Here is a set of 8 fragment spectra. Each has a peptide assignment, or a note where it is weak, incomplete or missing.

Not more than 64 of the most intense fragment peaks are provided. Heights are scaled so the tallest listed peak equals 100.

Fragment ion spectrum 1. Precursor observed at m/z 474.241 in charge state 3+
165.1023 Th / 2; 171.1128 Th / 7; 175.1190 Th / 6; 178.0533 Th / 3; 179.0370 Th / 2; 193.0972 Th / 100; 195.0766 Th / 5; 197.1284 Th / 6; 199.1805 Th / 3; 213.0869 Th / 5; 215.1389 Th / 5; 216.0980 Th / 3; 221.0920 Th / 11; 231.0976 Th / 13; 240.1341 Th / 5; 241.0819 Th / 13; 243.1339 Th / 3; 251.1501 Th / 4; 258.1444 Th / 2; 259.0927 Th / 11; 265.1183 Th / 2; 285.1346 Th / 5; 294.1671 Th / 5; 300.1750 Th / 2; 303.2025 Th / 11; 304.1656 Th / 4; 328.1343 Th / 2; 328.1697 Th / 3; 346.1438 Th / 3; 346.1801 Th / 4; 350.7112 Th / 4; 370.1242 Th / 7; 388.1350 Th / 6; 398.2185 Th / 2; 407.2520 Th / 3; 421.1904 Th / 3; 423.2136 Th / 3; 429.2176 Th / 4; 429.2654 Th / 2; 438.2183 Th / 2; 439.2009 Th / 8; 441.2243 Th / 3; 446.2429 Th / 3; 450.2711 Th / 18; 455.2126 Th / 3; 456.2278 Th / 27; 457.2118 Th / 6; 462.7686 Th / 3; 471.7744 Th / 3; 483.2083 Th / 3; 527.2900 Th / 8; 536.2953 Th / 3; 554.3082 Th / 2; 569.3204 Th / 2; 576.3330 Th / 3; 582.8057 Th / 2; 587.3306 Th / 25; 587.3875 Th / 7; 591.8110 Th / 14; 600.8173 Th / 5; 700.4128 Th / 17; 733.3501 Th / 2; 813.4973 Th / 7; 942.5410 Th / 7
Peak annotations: 193.0972: a(2); 215.1389: int(EI-28); 221.0920: b(2); 231.0976: int(EE-28); 241.0819: int(EE-18); 243.1339: int(EI); 251.1501: int(IH); 259.0927: int(EE); 285.1346: int(HF); 294.1671: y(4)^2; 303.2025: y(2); 304.1656: int(FK[+27.9949]); 350.7112: y(5)^2; 370.1242: int(EEE-18); 388.1350: int(EEE); 398.2185: int(IHF); 407.2520: y(6)^2; 441.2243: int(HFK[+27.9949]); 450.2711: y(3); 462.7686: y(7)-18^2; 471.7744: y(7)^2; 527.2900: y(8)-18^2; 536.2953: y(8)^2; 554.3082: int(IHFK[+27.9949]); 569.3204: y(4)-18; 587.3306: y(4); 591.8110: y(9)-18^2; 600.8173: y(9)^2; 700.4128: y(5); 813.4973: y(6); 942.5410: y(7)
Top hit: GYEEEIIHFK[+27.9949]K
Conf.: fairly confident, 85%

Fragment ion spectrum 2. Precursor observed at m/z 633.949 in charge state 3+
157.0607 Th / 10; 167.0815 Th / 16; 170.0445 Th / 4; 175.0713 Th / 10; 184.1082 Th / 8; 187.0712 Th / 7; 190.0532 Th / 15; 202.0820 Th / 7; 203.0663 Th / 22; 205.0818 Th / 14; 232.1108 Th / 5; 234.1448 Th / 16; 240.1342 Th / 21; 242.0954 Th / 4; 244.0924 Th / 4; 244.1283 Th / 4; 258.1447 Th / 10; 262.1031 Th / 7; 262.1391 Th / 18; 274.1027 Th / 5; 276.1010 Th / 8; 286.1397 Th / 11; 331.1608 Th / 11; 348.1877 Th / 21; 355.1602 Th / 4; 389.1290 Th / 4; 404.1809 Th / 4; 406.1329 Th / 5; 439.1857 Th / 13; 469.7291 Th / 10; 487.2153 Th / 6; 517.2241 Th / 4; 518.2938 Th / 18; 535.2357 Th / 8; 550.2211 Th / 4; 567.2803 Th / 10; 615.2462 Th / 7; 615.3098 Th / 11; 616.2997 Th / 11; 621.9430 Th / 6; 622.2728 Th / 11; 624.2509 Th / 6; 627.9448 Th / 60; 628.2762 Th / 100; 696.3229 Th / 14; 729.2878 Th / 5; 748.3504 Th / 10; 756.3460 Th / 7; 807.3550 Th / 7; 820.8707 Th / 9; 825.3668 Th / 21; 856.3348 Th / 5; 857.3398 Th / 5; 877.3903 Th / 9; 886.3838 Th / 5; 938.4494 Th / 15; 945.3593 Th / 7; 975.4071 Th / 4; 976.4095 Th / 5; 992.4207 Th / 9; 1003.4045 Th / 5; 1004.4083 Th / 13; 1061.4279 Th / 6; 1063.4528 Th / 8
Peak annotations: 202.0820: int(NS); 232.1108: a(2); 242.0954: b(2)-18; 244.1283: int(KD); 258.1447: y(2)-18; 404.1809: y(6)-18^2; 439.1857: y(3); 469.7291: y(7)^2; 487.2153: int(EKDN); 550.2211: int(EEKM[+31.9898]); 567.2803: y(4); 615.2462: b(5)-17; 627.9448: precursor-18^3; 628.2762: precursor-17^3; 696.3229: y(5); 729.2878: b(6)-17; 756.3460: y(12)^2; 807.3550: y(6)-18; 820.8707: y(13)^2; 825.3668: y(6); 877.3903: y(14)-18^2; 886.3838: y(14)^2; 938.4494: y(7); 945.3593: b(8)-17
Top hit: QMEKDNSELEEKM[+31.9898]EK
Conf.: fairly confident, 90%

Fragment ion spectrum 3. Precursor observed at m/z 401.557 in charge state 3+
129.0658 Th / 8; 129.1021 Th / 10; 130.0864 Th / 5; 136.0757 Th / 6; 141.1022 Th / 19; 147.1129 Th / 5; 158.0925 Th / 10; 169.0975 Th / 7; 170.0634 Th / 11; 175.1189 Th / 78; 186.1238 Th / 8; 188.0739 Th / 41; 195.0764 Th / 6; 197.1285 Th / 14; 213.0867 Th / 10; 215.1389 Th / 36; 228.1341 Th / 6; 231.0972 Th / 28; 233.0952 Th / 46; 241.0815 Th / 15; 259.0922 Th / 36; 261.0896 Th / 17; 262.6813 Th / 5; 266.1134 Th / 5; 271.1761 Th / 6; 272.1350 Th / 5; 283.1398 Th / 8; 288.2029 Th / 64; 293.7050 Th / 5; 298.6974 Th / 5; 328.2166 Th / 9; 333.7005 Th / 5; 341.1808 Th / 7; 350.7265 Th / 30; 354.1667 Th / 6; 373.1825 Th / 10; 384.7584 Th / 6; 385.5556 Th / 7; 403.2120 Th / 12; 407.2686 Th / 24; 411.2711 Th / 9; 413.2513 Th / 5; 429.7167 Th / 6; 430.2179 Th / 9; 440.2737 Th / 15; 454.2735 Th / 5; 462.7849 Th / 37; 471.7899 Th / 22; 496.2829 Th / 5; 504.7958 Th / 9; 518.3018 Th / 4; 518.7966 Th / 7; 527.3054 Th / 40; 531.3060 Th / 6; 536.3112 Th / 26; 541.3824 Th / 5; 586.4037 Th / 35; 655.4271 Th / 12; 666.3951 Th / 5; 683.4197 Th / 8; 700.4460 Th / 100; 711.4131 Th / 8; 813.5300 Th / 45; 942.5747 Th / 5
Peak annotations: 158.0925: y(1)-17; 175.1189: y(1); 228.1341: int(IN); 231.0972: int(EE-28); 233.0952: a(2); 241.0815: int(EE-18); 259.0922: int(EE); 261.0896: b(2); 271.1761: y(2)-17; 288.2029: y(2); 293.7050: y(4)^2; 350.7265: y(5)^2; 407.2686: y(6)^2; 413.2513: int(INK[+57.0215]); 462.7849: y(7)-18^2; 471.7899: y(7)^2; 527.3054: y(8)-18^2; 536.3112: y(8)^2; 586.4037: y(4); 683.4197: y(5)-17; 700.4460: y(5); 813.5300: y(6); 942.5747: y(7)
Top hit: MEEINK[+57.0215]IIR
Conf.: leaning, 70%

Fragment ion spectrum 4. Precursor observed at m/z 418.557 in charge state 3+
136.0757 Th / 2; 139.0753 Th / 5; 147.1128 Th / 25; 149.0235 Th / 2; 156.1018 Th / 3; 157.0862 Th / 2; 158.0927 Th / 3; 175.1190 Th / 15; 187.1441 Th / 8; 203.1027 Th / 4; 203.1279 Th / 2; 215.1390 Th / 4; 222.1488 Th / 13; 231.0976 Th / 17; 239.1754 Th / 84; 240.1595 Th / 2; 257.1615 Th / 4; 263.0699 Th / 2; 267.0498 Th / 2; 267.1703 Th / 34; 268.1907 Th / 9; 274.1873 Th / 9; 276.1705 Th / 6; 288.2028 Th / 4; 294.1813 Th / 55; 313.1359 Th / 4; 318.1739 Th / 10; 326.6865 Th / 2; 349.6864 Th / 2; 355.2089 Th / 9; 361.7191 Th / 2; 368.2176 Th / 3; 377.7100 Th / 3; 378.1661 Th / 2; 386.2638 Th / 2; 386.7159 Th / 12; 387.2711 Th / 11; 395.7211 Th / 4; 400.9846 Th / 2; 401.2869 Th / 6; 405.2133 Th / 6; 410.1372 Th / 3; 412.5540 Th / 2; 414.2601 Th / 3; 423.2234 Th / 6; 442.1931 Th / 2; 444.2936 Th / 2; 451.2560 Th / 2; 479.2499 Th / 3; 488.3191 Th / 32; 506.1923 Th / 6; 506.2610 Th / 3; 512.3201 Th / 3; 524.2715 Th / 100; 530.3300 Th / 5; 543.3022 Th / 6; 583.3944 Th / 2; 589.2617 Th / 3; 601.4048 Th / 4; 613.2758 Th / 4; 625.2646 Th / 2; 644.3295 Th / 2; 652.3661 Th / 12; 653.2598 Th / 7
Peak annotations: 158.0927: y(1)-17; 175.1190: y(1); 257.1615: y(2)-17; 274.1873: y(2); 387.2711: y(3); 412.5540: precursor-18^3; 442.1931: b(4)-64; 488.3191: y(4); 506.1923: b(4); 583.3944: y(5)-18; 589.2617: b(5)-64; 601.4048: y(5); 625.2646: a(5); 653.2598: b(5)
Top hit: DKM[+15.9949]DFLTIVR
Conf.: confident, 99%

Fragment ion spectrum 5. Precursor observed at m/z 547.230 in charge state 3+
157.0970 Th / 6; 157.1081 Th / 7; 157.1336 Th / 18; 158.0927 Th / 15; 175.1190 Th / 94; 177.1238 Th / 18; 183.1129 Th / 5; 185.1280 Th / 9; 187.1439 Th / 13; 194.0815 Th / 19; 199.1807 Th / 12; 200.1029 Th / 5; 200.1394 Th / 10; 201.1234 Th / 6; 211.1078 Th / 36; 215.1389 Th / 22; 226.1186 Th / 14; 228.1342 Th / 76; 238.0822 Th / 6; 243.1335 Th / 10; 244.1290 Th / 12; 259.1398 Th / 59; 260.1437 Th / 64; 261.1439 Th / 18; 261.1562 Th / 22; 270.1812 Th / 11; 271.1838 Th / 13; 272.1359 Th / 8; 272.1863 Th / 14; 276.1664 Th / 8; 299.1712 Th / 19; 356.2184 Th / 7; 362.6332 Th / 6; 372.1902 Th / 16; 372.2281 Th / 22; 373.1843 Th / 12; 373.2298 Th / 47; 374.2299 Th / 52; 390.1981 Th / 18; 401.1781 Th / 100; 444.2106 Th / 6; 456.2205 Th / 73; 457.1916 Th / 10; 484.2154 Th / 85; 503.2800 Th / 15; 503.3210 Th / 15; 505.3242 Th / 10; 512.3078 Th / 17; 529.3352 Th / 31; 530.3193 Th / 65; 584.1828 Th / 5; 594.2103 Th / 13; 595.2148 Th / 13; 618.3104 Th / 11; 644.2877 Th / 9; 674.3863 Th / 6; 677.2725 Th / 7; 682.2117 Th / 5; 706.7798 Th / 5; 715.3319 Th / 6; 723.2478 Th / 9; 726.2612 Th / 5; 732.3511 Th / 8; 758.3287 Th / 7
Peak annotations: 200.1394: a(2); 211.1078: b(2)-17; 228.1342: b(2); 244.1290: y(2)-17; 261.1562: y(2); 299.1712: b(3); 372.1902: y(3)-18; 390.1981: y(3); 503.2800: y(4); 594.2103: b(5); 618.3104: y(5); 706.7798: y(12)^2; 715.3319: y(6)-17; 723.2478: b(6); 732.3511: y(6)
Top hit: VQALEEANNDLENK with an iron(III) ion in place of three protons (+52.911 Da) (unlocalised)
Conf.: fairly confident, 90%

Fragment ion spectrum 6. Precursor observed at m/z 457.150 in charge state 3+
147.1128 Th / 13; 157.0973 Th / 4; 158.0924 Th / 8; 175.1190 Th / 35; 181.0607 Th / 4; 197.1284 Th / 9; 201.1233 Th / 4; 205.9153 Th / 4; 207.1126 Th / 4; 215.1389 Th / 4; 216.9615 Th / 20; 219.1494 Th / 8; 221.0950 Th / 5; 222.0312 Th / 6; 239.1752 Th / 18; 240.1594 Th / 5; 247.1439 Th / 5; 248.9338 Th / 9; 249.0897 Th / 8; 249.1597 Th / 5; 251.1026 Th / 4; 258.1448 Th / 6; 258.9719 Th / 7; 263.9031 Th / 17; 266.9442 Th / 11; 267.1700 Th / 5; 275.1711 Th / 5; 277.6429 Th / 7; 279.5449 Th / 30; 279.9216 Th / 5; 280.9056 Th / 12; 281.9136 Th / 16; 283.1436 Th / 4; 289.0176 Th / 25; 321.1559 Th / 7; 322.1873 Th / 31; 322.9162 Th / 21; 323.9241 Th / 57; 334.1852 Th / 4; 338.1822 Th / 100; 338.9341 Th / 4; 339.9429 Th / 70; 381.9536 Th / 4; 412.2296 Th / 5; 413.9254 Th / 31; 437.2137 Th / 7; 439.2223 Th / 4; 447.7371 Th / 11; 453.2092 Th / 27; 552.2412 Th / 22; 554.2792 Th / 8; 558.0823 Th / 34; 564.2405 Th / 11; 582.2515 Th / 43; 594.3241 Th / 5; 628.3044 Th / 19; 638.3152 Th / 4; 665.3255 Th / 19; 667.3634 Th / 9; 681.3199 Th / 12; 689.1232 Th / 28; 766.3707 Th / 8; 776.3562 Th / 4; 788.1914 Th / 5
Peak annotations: 158.0924: y(1)-17; 175.1190: y(1); 321.1559: y(2)-17; 338.1822: y(2); 453.2092: y(3); 558.0823: b(4); 564.2405: y(4)-18; 582.2515: y(4); 681.3199: y(5); 689.1232: b(5); 788.1914: b(6)
Top hit: NM[+15.9949]QDMVEDYR with an iron(III) ion in place of three protons (+52.911 Da) (unlocalised)
Conf.: fairly confident, 85%
Not ruled out: NMQDM[+15.9949]VEDYR, carrying an iron(III) ion in place of three protons (+52.911 Da) at an undetermined site (doubtful, 5%)
The fragments leave the site open.

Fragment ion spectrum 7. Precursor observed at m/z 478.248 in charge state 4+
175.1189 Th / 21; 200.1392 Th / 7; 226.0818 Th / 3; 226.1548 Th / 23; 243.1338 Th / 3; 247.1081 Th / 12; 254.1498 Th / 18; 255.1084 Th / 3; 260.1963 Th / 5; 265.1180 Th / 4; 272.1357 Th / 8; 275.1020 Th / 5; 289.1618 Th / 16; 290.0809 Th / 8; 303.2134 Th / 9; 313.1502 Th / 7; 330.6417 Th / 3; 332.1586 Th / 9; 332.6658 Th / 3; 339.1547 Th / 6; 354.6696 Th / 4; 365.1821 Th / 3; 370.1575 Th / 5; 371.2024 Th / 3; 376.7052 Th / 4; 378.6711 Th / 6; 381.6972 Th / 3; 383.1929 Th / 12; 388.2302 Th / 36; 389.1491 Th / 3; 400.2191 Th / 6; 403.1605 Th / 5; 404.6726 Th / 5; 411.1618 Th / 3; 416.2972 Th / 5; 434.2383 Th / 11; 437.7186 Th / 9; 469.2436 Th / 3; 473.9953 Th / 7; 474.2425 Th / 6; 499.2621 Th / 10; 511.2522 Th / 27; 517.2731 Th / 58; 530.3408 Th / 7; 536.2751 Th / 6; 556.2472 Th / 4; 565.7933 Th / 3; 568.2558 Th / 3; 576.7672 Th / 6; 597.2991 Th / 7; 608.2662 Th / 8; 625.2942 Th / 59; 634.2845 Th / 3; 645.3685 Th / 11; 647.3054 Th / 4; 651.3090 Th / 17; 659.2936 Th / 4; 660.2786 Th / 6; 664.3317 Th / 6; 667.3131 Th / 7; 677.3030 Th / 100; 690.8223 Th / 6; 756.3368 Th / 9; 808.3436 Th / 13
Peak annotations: 175.1189: y(1); 200.1392: y(3)-17^2; 303.2134: y(2); 381.6972: b(6)-18^2; 411.1618: b(3); 416.2972: y(3); 473.9953: precursor-17^4; 474.2425: precursor-17^4 M+1; 530.3408: y(4); 565.7933: y(9)^2; 568.2558: b(9)-17^2; 576.7672: b(9)^2; 645.3685: y(5); 667.3131: b(5); 690.8223: b(11)^2
Top hit: SEH[+57.0215]QKLEENIDNIKR
Conf.: doubtful, 25%
Not ruled out: [+57.0215]-SEHQKLEENIDNIKR (doubtful, 5%)
The fragments leave the site open.

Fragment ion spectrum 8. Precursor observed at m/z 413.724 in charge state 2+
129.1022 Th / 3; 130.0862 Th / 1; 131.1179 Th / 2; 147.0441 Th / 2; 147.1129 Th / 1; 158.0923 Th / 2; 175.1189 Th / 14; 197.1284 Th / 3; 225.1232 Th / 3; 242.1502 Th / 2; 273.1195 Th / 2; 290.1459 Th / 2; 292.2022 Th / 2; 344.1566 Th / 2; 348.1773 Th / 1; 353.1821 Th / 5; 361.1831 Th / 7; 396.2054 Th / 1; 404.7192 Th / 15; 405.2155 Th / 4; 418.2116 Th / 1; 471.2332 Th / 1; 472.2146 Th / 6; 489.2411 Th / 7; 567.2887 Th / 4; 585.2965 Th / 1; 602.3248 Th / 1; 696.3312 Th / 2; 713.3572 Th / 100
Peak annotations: 158.0923: y(1)-17; 175.1189: y(1); 197.1284: a(2); 225.1232: b(2); 242.1502: int(LQ); 273.1195: y(2)-17; 290.1459: y(2); 344.1566: y(3)-17; 348.1773: y(6)-18^2; 353.1821: int(Q[-17.0265]LQ); 361.1831: y(3); 404.7192: precursor-18^2; 405.2155: precursor-17^2; 471.2332: y(4)-18; 472.2146: y(4)-17; 489.2411: y(4); 585.2965: y(5)-17; 602.3248: y(5); 696.3312: y(6)-17; 713.3572: y(6)
Top hit: LQ[-17.0265]LQADR
Conf.: leaning, 65%

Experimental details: The sample derives from Homo sapiens. Proteins were proteolysed with trypsin. The measurements were made on Orbitrap Exploris 480. Charge deconvolution was applied to those fragments whose charge was readable.